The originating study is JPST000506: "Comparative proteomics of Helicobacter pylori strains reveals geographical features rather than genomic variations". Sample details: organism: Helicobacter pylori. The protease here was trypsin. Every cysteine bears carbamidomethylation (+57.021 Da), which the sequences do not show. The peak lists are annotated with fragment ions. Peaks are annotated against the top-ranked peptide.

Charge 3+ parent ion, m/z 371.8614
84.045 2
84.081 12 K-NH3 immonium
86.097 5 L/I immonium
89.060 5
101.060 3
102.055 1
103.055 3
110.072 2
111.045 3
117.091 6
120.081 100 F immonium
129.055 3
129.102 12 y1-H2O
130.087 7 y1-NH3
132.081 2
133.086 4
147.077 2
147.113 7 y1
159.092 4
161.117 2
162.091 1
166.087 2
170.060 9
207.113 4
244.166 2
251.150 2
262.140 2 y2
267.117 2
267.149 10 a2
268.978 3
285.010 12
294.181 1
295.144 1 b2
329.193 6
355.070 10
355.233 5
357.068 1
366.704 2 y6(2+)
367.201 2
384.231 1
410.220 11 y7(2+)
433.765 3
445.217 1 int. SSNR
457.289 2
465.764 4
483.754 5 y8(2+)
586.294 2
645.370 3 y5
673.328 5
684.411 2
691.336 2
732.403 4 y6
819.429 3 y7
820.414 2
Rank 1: FFSSNRLDK
Chance of being right: 99%
Lower-ranked matches: none found
Elemental formula: C50H76N14O15
Theoretical neutral mass: 1112.5615 Da
Error: +0.8 ppm
Intensity explained: 59%
Bond coverage: 6 of 8
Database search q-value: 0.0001
Protein: Plasminogen-binding protein PgbB (pgbB, O25534)
Species: Helicobacter pylori
Precursor neutral mass: 1112.562 Da
Residues the ladder does not order: N5-L7